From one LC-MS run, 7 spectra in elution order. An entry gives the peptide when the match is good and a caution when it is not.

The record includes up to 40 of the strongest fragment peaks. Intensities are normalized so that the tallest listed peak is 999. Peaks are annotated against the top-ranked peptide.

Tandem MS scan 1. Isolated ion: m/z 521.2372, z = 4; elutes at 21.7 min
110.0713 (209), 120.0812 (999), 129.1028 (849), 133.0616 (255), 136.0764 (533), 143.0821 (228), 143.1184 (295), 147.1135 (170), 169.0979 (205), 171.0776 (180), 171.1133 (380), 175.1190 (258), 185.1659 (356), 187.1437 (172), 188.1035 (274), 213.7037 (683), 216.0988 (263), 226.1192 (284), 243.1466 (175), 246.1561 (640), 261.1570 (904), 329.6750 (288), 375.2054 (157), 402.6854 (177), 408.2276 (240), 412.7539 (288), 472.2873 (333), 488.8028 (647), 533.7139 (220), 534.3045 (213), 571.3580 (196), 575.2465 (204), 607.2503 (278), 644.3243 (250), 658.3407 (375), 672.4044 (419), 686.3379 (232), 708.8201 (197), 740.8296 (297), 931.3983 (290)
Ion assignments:
- 110.0713: immonium H
- 120.0812: immonium F
- 175.1190: y1
- 188.1035: a2
- 216.0988: b2
- 246.1561: y2
- 402.6854: y6²⁺
- 533.7139: y8²⁺
- 575.2465: y9-CH4SO²⁺
- 607.2503: y9²⁺
- 644.3243: y5
- 740.8296: y12²⁺
Putative peptide: NTGSNKPAVFM[Oxidation]DC[Carbamidomethyl]GFH[Carbamidomethyl]AR (confidence 40%)

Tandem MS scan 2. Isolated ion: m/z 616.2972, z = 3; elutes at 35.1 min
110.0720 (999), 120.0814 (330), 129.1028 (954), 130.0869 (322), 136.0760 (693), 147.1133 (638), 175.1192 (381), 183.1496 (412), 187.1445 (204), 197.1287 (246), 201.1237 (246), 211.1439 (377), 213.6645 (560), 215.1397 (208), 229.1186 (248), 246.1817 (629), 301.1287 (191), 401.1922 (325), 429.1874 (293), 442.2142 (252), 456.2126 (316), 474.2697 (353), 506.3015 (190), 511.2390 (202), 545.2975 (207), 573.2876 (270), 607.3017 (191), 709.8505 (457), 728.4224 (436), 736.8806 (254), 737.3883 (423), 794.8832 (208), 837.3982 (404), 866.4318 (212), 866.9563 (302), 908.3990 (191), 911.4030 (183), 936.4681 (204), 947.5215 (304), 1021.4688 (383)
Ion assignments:
- 110.0720: immonium H
- 120.0814: immonium F
- 129.1028: y1-H2O
- 130.0869: y1-NH3
- 136.0760: immonium Y
- 147.1133: y1
- 246.1817: y2
- 301.1287: internal-YH
- 401.1922: a4
- 429.1874: b4
- 456.2126: b8²⁺
- 573.2876: y5
- 709.8505: y12²⁺
- 837.3982: y7
- 936.4681: y8
Putative peptide: GAYHPFTHVYTPS[Formyl]DVK (confidence 35%)

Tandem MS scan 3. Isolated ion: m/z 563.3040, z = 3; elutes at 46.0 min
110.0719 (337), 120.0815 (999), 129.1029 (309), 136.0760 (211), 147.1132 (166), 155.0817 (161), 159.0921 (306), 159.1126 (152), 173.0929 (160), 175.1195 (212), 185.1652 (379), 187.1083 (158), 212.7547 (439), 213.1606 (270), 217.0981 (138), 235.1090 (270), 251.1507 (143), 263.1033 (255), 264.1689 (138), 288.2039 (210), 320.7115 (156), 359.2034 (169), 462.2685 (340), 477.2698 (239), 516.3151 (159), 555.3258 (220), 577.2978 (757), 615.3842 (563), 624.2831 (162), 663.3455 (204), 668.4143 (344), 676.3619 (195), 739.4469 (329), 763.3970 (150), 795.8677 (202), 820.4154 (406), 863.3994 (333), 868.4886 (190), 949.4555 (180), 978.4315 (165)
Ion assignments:
- 175.1195: y1
- 462.2685: y4
- 555.3258: b4
- 577.2978: y5
- 668.4143: b5
- 676.3619: y6
- 739.4469: b6
- 763.3970: y7
- 820.4154: y8
- 868.4886: b7
- 949.4555: y9
Putative peptide: IRD[Carbamidomethyl]LLAEGSVDSLSR (confidence 55%); [Carbamidomethyl]-IRDLLAEGSVDSLSR (confidence 15%)
The fragments leave the site open.

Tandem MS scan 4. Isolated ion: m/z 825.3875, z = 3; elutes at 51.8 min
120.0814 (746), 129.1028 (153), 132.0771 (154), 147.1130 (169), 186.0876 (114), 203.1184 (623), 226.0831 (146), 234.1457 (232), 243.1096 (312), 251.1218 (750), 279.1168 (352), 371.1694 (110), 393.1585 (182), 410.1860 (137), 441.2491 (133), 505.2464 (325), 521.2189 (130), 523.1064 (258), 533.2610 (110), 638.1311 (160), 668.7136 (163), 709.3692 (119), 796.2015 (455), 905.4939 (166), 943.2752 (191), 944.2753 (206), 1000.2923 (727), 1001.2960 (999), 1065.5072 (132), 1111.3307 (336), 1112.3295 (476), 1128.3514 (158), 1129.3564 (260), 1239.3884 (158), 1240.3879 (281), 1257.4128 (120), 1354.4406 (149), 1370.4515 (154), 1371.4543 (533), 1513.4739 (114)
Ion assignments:
- 120.0814: immonium F
- 129.1028: y1-H2O
- 147.1130: y1
- 441.2491: y5-CH4SO
- 505.2464: y5
- 533.2610: b9²⁺
- 709.3692: b6
- 905.4939: b8
- 1065.5072: b9
Putative peptide: INTH[Carbamidomethyl]VSPVC[Carbamidomethyl]LAETNDNFPGGM[Oxidation]K (confidence 30%)

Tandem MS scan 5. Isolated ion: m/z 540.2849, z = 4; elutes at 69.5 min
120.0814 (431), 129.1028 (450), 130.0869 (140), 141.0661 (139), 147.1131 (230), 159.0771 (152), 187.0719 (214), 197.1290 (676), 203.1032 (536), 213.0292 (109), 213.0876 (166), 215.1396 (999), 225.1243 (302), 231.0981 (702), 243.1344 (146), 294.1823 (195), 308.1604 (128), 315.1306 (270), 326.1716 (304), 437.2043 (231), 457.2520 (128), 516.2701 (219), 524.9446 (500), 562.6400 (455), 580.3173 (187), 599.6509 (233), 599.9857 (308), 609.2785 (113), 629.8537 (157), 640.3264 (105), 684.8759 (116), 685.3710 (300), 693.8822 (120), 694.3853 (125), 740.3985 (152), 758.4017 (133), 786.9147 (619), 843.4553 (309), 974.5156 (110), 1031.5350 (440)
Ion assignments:
- 120.0814: immonium F
- 129.1028: y1-H2O
- 130.0869: y1-NH3
- 147.1131: y1
- 159.0771: internal-GE-CO
- 187.0719: internal-GE
- 203.1032: internal-TE-CO
- 213.0876: internal-TE-H2O
- 215.1396: a2
- 225.1243: b2-H2O
- 231.0981: internal-TE
- 243.1344: b2
- 294.1823: y2
- 315.1306: internal-GEQ
- 326.1716: b3-H2O
- 516.2701: y8²⁺
- 524.9446: y13³⁺
- 562.6400: y14³⁺
- 580.3173: y9²⁺
- 629.8537: y10²⁺
- 684.8759: y11-H2O²⁺
- 685.3710: y11-NH3²⁺
- 693.8822: y11²⁺
- 694.3853: y11²⁺ 13C
- 740.3985: y6
- 758.4017: y12²⁺
- 786.9147: y13²⁺
- 843.4553: y14²⁺
- 1031.5350: y8
Putative peptide: ELTELGEQVKPH[Carbamidomethyl]FEGIFK (confidence 70%)

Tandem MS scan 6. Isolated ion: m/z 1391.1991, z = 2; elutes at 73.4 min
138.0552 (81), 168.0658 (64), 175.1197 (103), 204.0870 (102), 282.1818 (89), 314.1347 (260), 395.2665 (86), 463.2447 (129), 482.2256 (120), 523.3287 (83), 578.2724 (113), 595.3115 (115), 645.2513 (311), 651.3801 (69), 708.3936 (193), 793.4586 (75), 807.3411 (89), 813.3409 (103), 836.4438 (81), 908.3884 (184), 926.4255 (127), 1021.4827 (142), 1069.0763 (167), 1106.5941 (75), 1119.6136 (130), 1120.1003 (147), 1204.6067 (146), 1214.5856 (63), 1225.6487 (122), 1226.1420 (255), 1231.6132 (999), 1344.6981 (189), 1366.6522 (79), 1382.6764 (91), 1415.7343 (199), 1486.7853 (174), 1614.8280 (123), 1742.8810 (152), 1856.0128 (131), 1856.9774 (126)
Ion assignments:
- 175.1197: y1
- 282.1818: internal-PAL
- 314.1347: internal-PDT
- 395.2665: internal-PALL
- 463.2447: y3
- 482.2256: internal-PDTPA
- 578.2724: y4
- 595.3115: internal-PDTPAL
- 645.2513: b6
- 651.3801: internal-PALLQQ
- 807.3411: y6
- 813.3409: b8
- 908.3884: y7
- 926.4255: b9
- 1021.4827: y8
- 1069.0763: y19²⁺
- 1214.5856: y10-NH3
- 1225.6487: y22²⁺
- 1226.1420: y22²⁺ 13C
- 1231.6132: y10
- 1344.6981: y11
- 1366.6522: b13
- 1382.6764: parent-NH3²⁺
- 1415.7343: y12
- 1486.7853: y13
- 1614.8280: y14
- 1742.8810: y15
- 1856.0128: b18-H2O
- 1856.9774: b18-NH3
Putative peptide: YN[Ammonia-loss]APDTPALLQQAALPLLTNDDC[Carbamidomethyl]KR (confidence 70%)

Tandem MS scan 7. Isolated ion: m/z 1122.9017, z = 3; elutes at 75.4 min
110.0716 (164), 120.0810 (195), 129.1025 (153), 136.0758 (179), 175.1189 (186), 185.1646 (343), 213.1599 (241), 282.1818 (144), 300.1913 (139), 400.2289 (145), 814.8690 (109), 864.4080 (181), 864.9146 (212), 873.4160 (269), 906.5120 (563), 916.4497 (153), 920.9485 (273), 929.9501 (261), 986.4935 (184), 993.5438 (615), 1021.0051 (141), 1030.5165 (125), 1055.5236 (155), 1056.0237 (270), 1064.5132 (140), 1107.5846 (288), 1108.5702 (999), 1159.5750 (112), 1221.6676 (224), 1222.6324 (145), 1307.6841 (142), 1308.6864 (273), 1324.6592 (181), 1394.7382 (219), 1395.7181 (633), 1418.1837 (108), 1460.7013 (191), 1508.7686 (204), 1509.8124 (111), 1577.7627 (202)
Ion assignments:
- 110.0716: immonium H
- 120.0810: immonium F
- 136.0758: immonium Y
- 175.1189: y1
- 185.1646: a2
- 213.1599: b2
- 282.1818: b3-H2O
- 300.1913: b3
- 864.4080: b16-H2O²⁺
- 864.9146: b16-H2O²⁺ 13C
- 873.4160: b16²⁺
- 906.5120: y8
- 920.9485: b17-H2O²⁺
- 929.9501: b17²⁺
- 986.4935: b18²⁺
- 993.5438: y9
- 1021.0051: b19-H2O²⁺
- 1064.5132: b20-H2O²⁺
- 1108.5702: y10
- 1221.6676: y11
- 1308.6864: y12
- 1395.7181: y13
- 1460.7013: y27²⁺
- 1508.7686: y14
- 1577.7627: y29²⁺
Putative peptide: VLSFSSVSDVHSHFESLISSIN[Deamidated]SPSASYILR (confidence 90%)

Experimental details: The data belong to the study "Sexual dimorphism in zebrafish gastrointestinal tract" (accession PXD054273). The material is from Danio rerio. Conditions of this sample: material: gastrointestinal tract. Enzyme: trypsin. MS2 spectra: HCD, acquired on Q Exactive HF.